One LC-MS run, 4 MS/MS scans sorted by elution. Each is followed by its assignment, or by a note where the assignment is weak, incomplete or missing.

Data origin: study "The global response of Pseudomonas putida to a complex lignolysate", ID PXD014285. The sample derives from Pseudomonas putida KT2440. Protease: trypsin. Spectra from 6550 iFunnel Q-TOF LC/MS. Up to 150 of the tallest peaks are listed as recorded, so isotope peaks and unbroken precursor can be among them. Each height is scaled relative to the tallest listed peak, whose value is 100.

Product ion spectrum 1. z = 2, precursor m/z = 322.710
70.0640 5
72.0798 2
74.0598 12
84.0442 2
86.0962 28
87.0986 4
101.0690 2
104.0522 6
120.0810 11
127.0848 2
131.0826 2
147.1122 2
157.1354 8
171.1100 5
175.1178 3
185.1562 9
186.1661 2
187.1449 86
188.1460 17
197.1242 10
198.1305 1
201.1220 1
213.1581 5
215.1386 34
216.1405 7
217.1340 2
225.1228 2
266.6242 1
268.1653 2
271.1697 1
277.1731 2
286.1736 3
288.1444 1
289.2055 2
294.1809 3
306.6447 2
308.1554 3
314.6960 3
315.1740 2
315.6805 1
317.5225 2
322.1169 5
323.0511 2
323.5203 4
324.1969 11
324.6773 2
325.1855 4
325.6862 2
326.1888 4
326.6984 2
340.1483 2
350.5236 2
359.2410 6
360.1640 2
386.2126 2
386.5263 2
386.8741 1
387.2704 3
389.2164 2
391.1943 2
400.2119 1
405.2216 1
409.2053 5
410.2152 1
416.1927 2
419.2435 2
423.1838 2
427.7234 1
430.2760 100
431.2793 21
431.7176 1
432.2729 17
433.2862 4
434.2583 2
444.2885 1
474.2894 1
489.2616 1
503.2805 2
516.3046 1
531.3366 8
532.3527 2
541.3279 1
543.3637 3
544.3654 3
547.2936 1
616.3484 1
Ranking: no confident match
Measured neutral mass: 643.405 Da

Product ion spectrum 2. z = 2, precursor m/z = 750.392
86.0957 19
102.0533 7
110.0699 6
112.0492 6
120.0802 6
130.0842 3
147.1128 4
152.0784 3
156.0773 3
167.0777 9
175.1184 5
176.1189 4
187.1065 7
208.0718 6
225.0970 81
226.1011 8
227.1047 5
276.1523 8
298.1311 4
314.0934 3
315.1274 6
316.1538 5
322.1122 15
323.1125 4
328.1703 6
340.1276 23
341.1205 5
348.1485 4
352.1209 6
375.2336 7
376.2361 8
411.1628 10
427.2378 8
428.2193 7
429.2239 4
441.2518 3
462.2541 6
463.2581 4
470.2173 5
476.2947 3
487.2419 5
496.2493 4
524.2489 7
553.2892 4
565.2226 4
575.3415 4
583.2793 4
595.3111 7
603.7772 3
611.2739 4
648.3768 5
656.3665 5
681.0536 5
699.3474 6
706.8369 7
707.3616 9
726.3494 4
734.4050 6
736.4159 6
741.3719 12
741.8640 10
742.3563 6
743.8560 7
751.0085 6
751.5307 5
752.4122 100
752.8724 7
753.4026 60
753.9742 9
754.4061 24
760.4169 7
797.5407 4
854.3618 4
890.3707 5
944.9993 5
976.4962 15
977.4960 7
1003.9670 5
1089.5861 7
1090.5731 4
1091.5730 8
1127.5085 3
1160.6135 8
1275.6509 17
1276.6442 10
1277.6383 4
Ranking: unassigned
Measured neutral mass: 1498.769 Da
Part of the spectrum fits: SHDALSENALSVEK, 2+, precursor 750.37. Ions: y1 147.11, b2 225.10, b3 340.13, b4 411.16, y4 462.25, b5 524.25, y5 575.34, b6 611.27, y7 760.42, b8 854.36, y9 976.50, y10 1089.59, y11 1160.61, y12 1275.65

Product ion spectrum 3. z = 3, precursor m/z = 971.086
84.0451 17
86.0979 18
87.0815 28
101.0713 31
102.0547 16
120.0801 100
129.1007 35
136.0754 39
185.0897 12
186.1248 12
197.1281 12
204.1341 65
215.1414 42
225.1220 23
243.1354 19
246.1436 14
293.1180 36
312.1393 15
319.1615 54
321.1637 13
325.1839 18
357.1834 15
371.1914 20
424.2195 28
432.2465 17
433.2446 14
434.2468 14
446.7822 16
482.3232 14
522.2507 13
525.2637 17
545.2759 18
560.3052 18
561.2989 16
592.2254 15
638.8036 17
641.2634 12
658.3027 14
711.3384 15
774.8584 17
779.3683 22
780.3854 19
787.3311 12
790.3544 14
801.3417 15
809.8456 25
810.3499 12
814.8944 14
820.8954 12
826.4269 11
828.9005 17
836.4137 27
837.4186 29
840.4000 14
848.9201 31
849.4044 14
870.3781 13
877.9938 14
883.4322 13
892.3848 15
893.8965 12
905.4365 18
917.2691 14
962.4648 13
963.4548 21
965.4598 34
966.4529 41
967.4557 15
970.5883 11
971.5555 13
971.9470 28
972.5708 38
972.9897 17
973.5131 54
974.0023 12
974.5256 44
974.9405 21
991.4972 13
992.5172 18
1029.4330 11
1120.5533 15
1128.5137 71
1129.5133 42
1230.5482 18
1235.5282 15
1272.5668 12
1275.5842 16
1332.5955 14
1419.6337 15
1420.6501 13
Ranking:
* EIQATDKPSYDEDSGFYEFEQLDGK 98%
Bond coverage: 14 of 24; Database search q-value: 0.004; Source protein: Lipoprotein (PP_2121, Q88L16); Location: 34-58; Measured neutral mass: 2910.236 Da
What each peak is: {"84.05": "imm. E-H2O", "86.10": "imm. L/I", "101.07": "imm. Q", "102.05": "a1", "120.08": "imm. F", "129.10": "y1-H2O", "136.08": "imm. Y", "185.09": "int. PS", "186.12": "y2-H2O", "204.13": "y2", "215.14": "a2", "225.12": "b2-H2O", "243.14": "b2", "319.16": "y3", "371.19": "b3", "424.22": "b4-H2O", "432.25": "y4", "525.26": "b5-H2O", "560.31": "y5", "592.23": "int. PSYDE", "658.30": "b6", "790.35": "b14(2+)", "809.85": "b15-H2O(2+)", "810.35": "b15-H2O(2+) isotope", "836.41": "y7", "837.42": "y7 isotope", "892.38": "b16(2+)", "965.46": "y8", "1029.43": "b18-H2O(2+)", "1128.51": "y9", "1129.51": "y9 isotope", "1230.55": "b11-H2O", "1235.53": "y21(2+)", "1275.58": "y10", "1332.60": "y11", "1419.63": "y12"}

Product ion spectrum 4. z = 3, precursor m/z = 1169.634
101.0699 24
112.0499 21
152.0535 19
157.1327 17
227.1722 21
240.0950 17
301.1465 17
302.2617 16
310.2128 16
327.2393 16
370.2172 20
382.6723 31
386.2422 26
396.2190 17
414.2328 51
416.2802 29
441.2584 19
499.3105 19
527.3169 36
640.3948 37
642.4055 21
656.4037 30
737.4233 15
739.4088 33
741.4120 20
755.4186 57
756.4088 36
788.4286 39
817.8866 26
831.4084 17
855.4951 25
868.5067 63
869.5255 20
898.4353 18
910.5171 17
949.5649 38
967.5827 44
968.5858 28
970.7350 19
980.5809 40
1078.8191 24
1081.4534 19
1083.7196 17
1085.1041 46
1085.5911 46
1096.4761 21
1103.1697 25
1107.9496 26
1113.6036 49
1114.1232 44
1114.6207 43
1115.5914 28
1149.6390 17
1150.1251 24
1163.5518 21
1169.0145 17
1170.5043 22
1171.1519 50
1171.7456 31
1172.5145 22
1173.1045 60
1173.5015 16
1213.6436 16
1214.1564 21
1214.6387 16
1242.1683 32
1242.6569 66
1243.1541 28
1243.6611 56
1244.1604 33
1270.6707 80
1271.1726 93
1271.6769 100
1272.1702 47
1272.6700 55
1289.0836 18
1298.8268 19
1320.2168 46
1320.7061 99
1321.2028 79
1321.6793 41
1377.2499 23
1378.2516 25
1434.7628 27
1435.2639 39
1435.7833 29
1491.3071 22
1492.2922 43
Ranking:
* ATQLLLDIVGGEAGPVVEAVSEQHLPQVAPVTLR 90%
Bond coverage: 14 of 33; Measured neutral mass: 3505.880 Da
What each peak is: {"101.07": "imm. Q", "227.17": "int. LL", "301.15": "b3", "396.22": "b4-H2O", "414.23": "b4", "527.32": "b5", "640.39": "b6", "656.40": "y6", "737.42": "b7-H2O", "755.42": "b7", "868.51": "b8", "949.56": "b9-H2O", "967.58": "b9", "968.59": "b9 isotope", "980.58": "y9", "1085.10": "y20(2+)", "1113.60": "y21(2+)", "1213.64": "y23(2+)", "1242.17": "y24(2+)", "1270.67": "y25(2+)", "1271.17": "y25(2+) isotope", "1271.68": "y25(2+) 2nd isotope", "1272.17": "y25(2+) 3rd isotope", "1320.22": "y26(2+)", "1320.71": "b14-H2O", "1321.68": "b14-NH3", "1435.78": "b15"}